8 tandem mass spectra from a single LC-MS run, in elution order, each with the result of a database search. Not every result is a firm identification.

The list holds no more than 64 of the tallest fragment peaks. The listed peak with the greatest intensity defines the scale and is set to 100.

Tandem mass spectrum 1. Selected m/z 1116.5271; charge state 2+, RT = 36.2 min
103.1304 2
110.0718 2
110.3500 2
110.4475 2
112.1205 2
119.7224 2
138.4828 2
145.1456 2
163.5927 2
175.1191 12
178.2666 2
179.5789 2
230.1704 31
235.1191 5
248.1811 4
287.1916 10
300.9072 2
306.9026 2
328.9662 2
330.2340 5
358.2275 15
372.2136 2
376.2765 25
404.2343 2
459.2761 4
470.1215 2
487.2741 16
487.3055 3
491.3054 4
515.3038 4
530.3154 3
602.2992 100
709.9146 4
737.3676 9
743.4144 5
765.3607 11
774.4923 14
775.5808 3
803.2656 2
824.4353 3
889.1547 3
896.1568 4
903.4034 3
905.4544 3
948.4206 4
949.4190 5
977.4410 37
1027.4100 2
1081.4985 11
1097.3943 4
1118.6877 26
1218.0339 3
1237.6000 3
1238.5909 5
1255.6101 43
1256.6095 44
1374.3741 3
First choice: [+229.1629]-GAEDYPDPPLPHSYSSDR
ID confidence: 90%
Alternatives: none
Cleavages seen: 8 of 17
Peak assignments: H immonium at 110.0718 | y1 at 175.1191 | intact tag at 230.1704 | internal PH at 235.1191 | b1 at 287.1916 | a2 at 330.2340 | b2 at 358.2275 | a3 at 459.2761 | b3 at 487.2741 | b4 at 602.2992 | a5 at 737.3676 | b5 at 765.3607 | y8 at 948.4206 | b7 at 977.4410 | y11-18 at 1237.6000 | y11-17 at 1238.5909 | y11 at 1255.6101 | y11 iso1 at 1256.6095

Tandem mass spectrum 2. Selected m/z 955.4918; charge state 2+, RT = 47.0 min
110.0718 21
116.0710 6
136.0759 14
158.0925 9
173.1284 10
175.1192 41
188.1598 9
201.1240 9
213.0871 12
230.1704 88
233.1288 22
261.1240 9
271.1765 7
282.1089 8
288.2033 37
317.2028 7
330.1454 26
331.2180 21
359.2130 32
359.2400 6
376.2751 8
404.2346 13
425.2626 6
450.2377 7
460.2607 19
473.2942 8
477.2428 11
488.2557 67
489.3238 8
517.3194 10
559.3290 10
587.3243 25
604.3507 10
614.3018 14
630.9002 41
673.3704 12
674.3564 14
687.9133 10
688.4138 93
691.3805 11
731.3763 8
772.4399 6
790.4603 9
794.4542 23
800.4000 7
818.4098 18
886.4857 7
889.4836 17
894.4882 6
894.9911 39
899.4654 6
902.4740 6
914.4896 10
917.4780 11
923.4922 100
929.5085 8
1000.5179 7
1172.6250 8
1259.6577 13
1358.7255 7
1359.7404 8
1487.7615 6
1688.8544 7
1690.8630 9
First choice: [+229.1629]-EEVSGSVM[+15.9949]STLQELR
ID confidence: 99%
Alternatives: none
Cleavages seen: 9 of 14
Peak assignments: y1-17 at 158.0925 | y1 at 175.1192 | intact tag at 230.1704 | y2-17 at 271.1765 | y2 at 288.2033 | a1 at 331.2180 | b1 at 359.2130 | a2 at 460.2607 | b2 at 488.2557 | a3 at 559.3290 | b3 at 587.3243 | b4 at 674.3564 | b5 at 731.3763 | b6-18 at 800.4000 | b6 at 818.4098 | a7 at 889.4836 | b7-18 at 899.4654 | b7 at 917.4780 | precursor-64^2+ at 923.4922 | y8-64 at 929.5085 | b8-64 at 1000.5179 | y11-64 at 1172.6250 | y12-64 at 1259.6577 | y13-64 at 1358.7255 | y13-64 iso1 at 1359.7404 | y14-64 at 1487.7615

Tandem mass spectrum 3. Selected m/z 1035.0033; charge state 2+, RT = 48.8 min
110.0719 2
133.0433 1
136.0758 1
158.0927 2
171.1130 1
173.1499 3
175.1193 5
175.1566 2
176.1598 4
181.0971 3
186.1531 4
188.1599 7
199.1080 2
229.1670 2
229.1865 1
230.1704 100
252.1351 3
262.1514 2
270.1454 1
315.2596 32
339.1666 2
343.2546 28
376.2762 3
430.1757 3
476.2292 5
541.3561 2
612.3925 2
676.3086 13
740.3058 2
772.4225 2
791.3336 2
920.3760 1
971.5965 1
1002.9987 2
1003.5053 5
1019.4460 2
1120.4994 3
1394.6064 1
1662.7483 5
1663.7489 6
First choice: [+229.1629]-IPTAC[+57.0215]ITVEDAEM[+15.9949]MSR
ID confidence: 55%
Alternatives: [+229.1629]-IPTAC[+57.0215]ITVEDAEMM[+15.9949]SR, probability 35%
The peaks do not settle the modification site.
Peak assignments, taking the likeliest candidate: C(cam) immonium at 133.0433 | y1-17 at 158.0927 | y1 at 175.1193 | intact tag at 230.1704 | internal PTA-18 at 252.1351 | y2 at 262.1514 | internal PTA at 270.1454 | a1 at 315.2596 | b1 at 343.2546 | internal PTAC[+57.0215] at 430.1757 | y4-64 at 476.2292 | b3 at 541.3561 | b4 at 612.3925 | y6-64 at 676.3086 | y6 at 740.3058 | b5 at 772.4225 | y7-64 at 791.3336 | y8-64 at 920.3760 | precursor-64^2+ at 1002.9987 | precursor-64^2+ iso1 at 1003.5053 | y9-64 at 1019.4460 | y10-64 at 1120.4994 | y15-64 at 1662.7483 | y15-64 iso1 at 1663.7489

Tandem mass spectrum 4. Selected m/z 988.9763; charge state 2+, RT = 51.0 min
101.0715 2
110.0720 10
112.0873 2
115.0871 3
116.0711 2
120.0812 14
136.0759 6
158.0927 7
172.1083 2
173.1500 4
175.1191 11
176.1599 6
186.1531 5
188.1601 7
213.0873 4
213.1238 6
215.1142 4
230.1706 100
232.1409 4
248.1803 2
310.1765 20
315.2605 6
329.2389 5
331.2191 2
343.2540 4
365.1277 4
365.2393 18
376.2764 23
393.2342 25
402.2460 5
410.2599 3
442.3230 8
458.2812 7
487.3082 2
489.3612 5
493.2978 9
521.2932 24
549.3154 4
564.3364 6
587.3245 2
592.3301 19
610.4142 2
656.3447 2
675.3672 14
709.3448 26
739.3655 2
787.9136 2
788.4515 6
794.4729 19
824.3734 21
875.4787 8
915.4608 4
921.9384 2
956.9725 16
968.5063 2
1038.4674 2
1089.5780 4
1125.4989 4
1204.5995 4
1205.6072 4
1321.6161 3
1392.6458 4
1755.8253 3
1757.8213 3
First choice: [+229.1629]-YQAM[+15.9949]LSVDDC[+57.0215]FGLGR
ID confidence: 99%
Alternatives: none
Cleavages seen: 12 of 14
Peak assignments: Q immonium at 101.0715 | R-17 immonium at 112.0873 | F immonium at 120.0812 | Y immonium at 136.0759 | y1-17 at 158.0927 | y1 at 175.1191 | y2-17 at 215.1142 | intact tag at 230.1706 | y2 at 232.1409 | internal C[+57.0215]FG at 365.1277 | a1 at 365.2393 | b1 at 393.2342 | y4 at 402.2460 | a2 at 493.2978 | b2 at 521.2932 | y5 at 549.3154 | a3 at 564.3364 | b3 at 592.3301 | b4-64 at 675.3672 | y6 at 709.3448 | b4 at 739.3655 | b5-64 at 788.4515 | y7 at 824.3734 | b6-64 at 875.4787 | precursor-64^2+ at 956.9725 | y9 at 1038.4674 | b8-64 at 1089.5780 | y10 at 1125.4989 | b9-64 at 1204.5995 | b9-64 iso1 at 1205.6072 | y12-64 at 1321.6161

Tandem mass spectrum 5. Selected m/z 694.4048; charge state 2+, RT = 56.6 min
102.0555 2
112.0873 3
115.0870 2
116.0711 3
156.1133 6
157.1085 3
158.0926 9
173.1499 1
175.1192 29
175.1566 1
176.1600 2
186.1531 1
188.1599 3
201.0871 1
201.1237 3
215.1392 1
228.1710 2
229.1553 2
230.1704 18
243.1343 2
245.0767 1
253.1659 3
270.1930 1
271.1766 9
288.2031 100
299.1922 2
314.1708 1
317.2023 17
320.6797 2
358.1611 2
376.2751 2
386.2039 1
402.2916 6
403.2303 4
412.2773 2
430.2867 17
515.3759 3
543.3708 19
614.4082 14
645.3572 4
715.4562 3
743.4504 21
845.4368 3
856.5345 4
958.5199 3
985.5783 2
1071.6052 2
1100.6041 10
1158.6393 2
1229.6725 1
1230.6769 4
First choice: [+229.1629]-SLLAEIEDLR
ID confidence: 99%
Alternatives: none
Cleavages seen: 9 of 9
Peak assignments: E immonium at 102.0555 | R-17 immonium at 112.0873 | y1-18 at 157.1085 | y1-17 at 158.0926 | y1 at 175.1192 | internal AE at 201.0871 | internal EI-28 at 215.1392 | intact tag at 230.1704 | internal EI at 243.1343 | internal ED at 245.0767 | y2-18 at 270.1930 | y2-17 at 271.1766 | y2 at 288.2031 | internal LAE at 314.1708 | b1 at 317.2023 | internal IED at 358.1611 | y3-17 at 386.2039 | a2 at 402.2916 | y3 at 403.2303 | b2-18 at 412.2773 | b2 at 430.2867 | a3 at 515.3759 | b3 at 543.3708 | b4 at 614.4082 | y5 at 645.3572 | a5 at 715.4562 | b5 at 743.4504 | y7 at 845.4368 | b6 at 856.5345 | y8 at 958.5199 | b7 at 985.5783 | y9 at 1071.6052 | b8 at 1100.6041

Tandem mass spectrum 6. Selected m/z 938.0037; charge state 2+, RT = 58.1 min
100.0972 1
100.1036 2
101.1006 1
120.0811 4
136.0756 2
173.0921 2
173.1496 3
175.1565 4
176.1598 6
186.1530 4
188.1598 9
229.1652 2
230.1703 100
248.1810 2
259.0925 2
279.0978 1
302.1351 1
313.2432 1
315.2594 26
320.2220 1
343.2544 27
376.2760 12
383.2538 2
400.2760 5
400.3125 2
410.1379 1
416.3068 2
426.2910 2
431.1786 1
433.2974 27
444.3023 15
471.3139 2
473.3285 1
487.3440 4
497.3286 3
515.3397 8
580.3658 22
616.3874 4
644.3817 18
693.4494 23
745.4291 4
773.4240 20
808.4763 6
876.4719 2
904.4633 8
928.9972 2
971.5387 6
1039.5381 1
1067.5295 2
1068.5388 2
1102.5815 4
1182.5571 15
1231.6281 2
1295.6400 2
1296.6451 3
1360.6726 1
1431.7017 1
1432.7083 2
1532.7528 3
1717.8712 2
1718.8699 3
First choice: [+229.1629]-ITAEEMYDIFGK[+229.1629]
ID confidence: 99%
Alternatives: none
Cleavages seen: 11 of 11
Peak assignments: F immonium at 120.0811 | Y immonium at 136.0756 | internal TA at 173.0921 | intact tag at 230.1703 | internal EE at 259.0925 | internal YD at 279.0978 | internal TAE at 302.1351 | a1 at 315.2594 | b1 at 343.2544 | y1 at 376.2760 | internal MYD at 410.1379 | a2 at 416.3068 | b2-18 at 426.2910 | internal TAEE at 431.1786 | y2 at 433.2974 | b2 at 444.3023 | a3 at 487.3440 | b3-18 at 497.3286 | b3 at 515.3397 | y3 at 580.3658 | a4 at 616.3874 | b4 at 644.3817 | y4 at 693.4494 | a5 at 745.4291 | b5 at 773.4240 | y5 at 808.4763 | a6 at 876.4719 | b6 at 904.4633 | precursor-18^2+ at 928.9972 | y6 at 971.5387 | a7 at 1039.5381 | b7 at 1067.5295 | b7 iso1 at 1068.5388 | y7 at 1102.5815 | b8 at 1182.5571 | y8 at 1231.6281 | b9 at 1295.6400 | y9 at 1360.6726 | y10 at 1431.7017 | y10 iso1 at 1432.7083 | y11 at 1532.7528

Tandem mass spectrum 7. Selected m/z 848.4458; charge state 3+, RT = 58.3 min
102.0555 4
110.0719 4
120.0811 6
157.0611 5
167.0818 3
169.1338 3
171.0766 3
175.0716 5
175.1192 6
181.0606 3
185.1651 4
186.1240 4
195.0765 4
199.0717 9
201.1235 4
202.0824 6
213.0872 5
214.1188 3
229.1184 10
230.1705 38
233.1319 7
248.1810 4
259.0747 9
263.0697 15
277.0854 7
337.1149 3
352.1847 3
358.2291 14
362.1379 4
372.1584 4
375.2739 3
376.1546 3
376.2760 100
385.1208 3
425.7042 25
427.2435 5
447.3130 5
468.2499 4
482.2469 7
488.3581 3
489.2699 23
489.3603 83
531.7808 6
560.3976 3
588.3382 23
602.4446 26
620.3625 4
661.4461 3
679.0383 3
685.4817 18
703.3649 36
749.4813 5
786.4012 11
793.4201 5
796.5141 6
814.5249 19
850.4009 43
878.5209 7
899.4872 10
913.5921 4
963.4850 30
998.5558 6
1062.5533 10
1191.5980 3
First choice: [+229.1629]-QMVDM[+15.9949]LVESSSNVEM[+15.9949]ILK[+229.1629]
ID confidence: 99%
Alternatives: none
Cleavages seen: 13 of 17
Peak assignments: E immonium at 102.0555 | internal SS-18 at 157.0611 | internal SS at 175.0716 | internal NV-28 at 186.1240 | internal VE-28 at 201.1235 | internal SN at 202.0824 | internal NV at 214.1188 | internal VE at 229.1184 | intact tag at 230.1705 | internal EM[+15.9949]-18 at 259.0747 | internal DM[+15.9949] at 263.0697 | internal EM[+15.9949] at 277.0854 | b1 at 358.2291 | internal VDM[+15.9949] at 362.1379 | internal DM[+15.9949]L at 376.1546 | y1 at 376.2760 | b2 at 489.2699 | y2 at 489.3603 | b3 at 588.3382 | y3 at 602.4446 | y4-64 at 685.4817 | b4 at 703.3649 | y4 at 749.4813 | b5-64 at 786.4012 | y5-64 at 814.5249 | b5 at 850.4009 | y5 at 878.5209 | b6-64 at 899.4872 | y6-64 at 913.5921 | b6 at 963.4850 | b7-64 at 998.5558 | b7 at 1062.5533 | b8 at 1191.5980

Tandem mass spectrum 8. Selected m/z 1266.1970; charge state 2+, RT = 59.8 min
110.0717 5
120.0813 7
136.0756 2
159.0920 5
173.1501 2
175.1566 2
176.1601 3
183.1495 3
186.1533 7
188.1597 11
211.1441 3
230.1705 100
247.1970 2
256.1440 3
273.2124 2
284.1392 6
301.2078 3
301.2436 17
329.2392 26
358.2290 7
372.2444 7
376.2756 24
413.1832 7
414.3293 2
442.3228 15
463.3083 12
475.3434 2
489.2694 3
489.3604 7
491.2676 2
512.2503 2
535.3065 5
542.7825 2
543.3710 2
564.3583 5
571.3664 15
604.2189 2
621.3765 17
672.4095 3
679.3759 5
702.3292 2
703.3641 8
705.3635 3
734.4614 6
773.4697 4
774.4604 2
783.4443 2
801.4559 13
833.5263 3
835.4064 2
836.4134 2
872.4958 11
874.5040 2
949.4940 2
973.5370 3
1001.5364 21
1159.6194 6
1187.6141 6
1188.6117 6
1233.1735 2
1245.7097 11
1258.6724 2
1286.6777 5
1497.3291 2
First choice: [+229.1629]-VLETEAEWVPWEVIGTSK[+229.1629]
ID confidence: 99%
Alternatives: none
Cleavages seen: 15 of 17
Peak assignments: W immonium at 159.0920 | intact tag at 230.1705 | internal PW-28 at 256.1440 | internal PW at 284.1392 | a1 at 301.2436 | b1 at 329.2392 | y1 at 376.2756 | internal PWE at 413.1832 | a2 at 414.3293 | b2 at 442.3228 | y2 at 463.3083 | internal EWVP at 512.2503 | a3 at 543.3710 | y3 at 564.3583 | b3 at 571.3664 | y4 at 621.3765 | b4 at 672.4095 | y5 at 734.4614 | b5-18 at 783.4443 | b5 at 801.4559 | y6 at 833.5263 | b6 at 872.4958 | a7 at 973.5370 | b7 at 1001.5364 | a8 at 1159.6194 | b8 at 1187.6141 | b8 iso1 at 1188.6117 | y9 at 1245.7097 | b9 at 1286.6777

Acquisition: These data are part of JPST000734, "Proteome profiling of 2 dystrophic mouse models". In terms of species, the sample is from Mus musculus. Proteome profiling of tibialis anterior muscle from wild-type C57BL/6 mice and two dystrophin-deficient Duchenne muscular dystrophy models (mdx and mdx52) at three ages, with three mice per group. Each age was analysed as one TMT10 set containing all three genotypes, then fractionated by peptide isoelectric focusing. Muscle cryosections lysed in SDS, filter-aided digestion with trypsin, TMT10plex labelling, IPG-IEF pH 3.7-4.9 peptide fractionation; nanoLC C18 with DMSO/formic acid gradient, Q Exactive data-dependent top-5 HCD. Conditions of this sample: strain: C57BL/6 background; material: tibialis anterior muscle; health: mixed: healthy and Duchenne muscular dystrophy models; multiplexed genotypes: wild type, mdx, mdx52 (3 mice each); fraction: IEF fraction 27. Peptides were generated by digestion with trypsin. Instrument and fragmentation method: Q Exactive, HCD.